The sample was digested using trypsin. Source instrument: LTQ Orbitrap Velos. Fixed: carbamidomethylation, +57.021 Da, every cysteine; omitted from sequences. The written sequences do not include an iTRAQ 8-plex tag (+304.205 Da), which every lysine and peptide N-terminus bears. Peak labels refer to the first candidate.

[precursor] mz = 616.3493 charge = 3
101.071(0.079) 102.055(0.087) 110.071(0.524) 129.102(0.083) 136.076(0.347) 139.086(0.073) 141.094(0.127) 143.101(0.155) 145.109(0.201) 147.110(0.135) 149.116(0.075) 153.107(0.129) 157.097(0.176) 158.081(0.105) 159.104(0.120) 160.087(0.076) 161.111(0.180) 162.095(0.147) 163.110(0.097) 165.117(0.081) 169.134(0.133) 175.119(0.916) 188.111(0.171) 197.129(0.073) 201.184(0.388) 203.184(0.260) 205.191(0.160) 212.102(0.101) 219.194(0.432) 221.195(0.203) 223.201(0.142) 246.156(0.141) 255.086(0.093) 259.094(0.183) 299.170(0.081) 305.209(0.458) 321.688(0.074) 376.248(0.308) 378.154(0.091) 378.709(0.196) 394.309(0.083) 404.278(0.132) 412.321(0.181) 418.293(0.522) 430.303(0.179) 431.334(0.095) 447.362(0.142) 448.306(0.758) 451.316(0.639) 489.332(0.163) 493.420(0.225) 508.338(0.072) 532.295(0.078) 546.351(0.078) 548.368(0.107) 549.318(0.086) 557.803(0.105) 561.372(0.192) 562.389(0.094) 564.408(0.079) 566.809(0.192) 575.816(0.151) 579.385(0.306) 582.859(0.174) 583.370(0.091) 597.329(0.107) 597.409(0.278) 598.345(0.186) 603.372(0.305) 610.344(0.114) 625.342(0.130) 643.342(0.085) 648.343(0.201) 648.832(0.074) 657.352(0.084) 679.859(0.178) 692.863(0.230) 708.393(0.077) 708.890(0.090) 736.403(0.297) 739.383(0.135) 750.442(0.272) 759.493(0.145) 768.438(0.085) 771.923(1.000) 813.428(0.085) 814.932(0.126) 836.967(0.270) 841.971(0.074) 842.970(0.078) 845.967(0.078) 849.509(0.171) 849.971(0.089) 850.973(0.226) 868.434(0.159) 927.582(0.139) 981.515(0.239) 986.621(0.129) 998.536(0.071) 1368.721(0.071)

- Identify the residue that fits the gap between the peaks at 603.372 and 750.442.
  A difference of 147.070 is observed; it matches phenylalanine (F), residue mass 147.068.

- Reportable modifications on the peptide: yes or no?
  No, none to report.

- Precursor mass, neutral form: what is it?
  1846.026 Da; that is (m/z − 1.00728) times 3.

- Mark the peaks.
  175.119,y1 +R
321.688,y5++
378.709,y6++ +N
998.536,y8 +LE
679.859,y11++ +NFV
736.403,y12++ +L
376.248,b1 +A
489.332,b2 +L
603.372,b3 +N
750.442,b4 +F
849.509,b5 +V
836.967,b12++
625.342,y5-NH3
739.383,y6-NH3
868.434,y7-NH3
981.515,y8-NH3
610.344,p-H2O+++
102.055,imm E
305.209,intact tag

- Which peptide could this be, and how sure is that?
  ALNFVLENPRVDR (confidence 99%)

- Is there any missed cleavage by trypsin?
  Missed cleavage count: 1; located after R10.

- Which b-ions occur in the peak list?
  b1, b2, b3, b4, b5 and b12.

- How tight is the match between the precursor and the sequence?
  m/z (calc) = 616.3529; error = -5.8 ppm.